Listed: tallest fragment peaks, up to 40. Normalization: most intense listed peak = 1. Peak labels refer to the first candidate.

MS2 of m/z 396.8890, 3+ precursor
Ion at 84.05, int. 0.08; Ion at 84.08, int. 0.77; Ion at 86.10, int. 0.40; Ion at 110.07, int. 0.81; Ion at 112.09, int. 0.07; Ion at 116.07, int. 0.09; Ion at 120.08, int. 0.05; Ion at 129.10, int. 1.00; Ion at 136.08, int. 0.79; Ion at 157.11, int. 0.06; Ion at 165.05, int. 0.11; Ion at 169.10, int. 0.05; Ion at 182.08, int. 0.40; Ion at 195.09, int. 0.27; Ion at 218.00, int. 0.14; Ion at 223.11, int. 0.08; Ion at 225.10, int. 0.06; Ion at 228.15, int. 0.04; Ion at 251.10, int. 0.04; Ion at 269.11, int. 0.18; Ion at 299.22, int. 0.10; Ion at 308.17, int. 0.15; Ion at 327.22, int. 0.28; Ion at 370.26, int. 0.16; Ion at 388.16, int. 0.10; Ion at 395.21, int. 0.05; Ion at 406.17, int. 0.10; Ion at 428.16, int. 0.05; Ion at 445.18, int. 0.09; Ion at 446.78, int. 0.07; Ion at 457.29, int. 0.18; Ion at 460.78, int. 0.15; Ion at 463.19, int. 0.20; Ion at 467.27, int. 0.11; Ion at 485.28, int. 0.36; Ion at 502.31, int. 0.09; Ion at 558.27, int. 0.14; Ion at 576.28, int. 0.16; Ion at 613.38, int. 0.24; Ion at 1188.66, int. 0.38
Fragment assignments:
110.07 → H immonium
136.08 → Y immonium
84.08 → K-NH3 immonium
182.08 → y1
86.10 → L/I immonium
485.28 → b5
327.22 → b3
195.09 → GH internal
613.38 → b6
463.19 → y4
269.11 → y2
457.29 → a5
576.28 → y5
460.78 → b9(2+)
308.17 → IGH internal
558.27 → y5-H2O
467.27 → b5-H2O
388.16 → y3-H2O
299.22 → a3
406.17 → y3
445.18 → y4-H2O
112.09 → R-NH3 immonium
225.10 → HS internal
395.21 → IGHS internal
228.15 → b2
251.10 → y2-H2O
Match: RAVASKIGHSY 0.99
Modifications: none | Elemental formula: C52H85N17O15 | Theoretical neutral mass: 1187.6411 Da | Precursor mass error: +3.4 ppm | Intensity explained: 72% | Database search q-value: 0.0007 | Neutral mass: 1187.645 Da | Residues the ladder does not order: R1-A2, A4-S5

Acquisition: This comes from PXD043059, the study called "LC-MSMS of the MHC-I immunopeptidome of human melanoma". The sample material stems from Homo sapiens. Conditions of this sample: extract: MHC class I immunoprecipitated peptides. Sample preparation did not include digestion with a protease. The mass spectrometer used for acquisition was orbitrap.